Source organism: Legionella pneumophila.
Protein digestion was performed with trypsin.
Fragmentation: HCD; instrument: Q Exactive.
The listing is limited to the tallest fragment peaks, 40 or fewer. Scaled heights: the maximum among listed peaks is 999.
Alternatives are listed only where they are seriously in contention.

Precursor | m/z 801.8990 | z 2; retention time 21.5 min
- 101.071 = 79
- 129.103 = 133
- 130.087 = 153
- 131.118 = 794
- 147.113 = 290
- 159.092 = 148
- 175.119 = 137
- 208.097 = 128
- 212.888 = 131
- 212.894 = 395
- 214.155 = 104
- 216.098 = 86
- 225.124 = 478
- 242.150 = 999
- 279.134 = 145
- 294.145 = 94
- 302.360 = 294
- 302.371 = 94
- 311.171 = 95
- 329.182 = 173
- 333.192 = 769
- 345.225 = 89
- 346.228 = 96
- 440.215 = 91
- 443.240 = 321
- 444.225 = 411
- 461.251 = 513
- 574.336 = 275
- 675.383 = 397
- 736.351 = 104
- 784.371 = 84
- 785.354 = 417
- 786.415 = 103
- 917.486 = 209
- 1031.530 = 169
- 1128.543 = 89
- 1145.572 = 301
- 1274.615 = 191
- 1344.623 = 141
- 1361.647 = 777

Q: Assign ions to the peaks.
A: y1 147.113 | y2 333.192 | y3 461.251 | y4 574.336 | y5 675.383 | y7 917.486 | y8 1031.530 | y9 1145.572 | y10 1274.615 | y11 1361.647 | b2 242.150 | b3 329.182 | y1-H2O 129.103 | y1-NH3 130.087 | y3-H2O 443.240 | y3-NH3 444.225 | y6-NH3 786.415 | y9-NH3 1128.543 | y11-NH3 1344.623 | y12-H2O 2+ 736.351 | b2-NH3 225.124 | b3-H2O 311.171 | b4-H2O 440.215 | a2 214.155 | int(QS) 216.098 | imm(Q) 101.071 | imm(W) 159.092

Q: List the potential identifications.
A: LQSENNNQTIQWK
Reliability: almost certain, 99%